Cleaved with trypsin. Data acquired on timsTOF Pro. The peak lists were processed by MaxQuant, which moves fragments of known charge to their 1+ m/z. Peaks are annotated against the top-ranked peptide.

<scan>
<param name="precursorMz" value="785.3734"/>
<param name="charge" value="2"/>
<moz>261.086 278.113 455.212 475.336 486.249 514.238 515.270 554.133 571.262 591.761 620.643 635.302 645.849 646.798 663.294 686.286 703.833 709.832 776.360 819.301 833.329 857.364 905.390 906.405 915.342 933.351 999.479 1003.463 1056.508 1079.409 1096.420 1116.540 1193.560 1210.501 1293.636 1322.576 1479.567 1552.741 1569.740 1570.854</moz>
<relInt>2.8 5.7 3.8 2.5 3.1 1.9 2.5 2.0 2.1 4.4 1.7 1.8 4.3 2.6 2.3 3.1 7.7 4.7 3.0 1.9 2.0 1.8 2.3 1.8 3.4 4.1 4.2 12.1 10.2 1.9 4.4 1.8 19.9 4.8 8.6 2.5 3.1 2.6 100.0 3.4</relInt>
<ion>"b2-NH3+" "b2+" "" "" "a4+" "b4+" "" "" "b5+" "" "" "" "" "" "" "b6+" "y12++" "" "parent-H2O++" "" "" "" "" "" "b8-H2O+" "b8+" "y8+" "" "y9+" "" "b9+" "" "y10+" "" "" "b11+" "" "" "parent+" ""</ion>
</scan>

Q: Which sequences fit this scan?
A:
#1 YNVHGDC(+57.02)SYILTK: 99%

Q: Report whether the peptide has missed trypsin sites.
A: No missed sites.

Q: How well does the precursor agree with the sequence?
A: Taking 785.3719 as the calculated m/z, the error equals +1.9 ppm.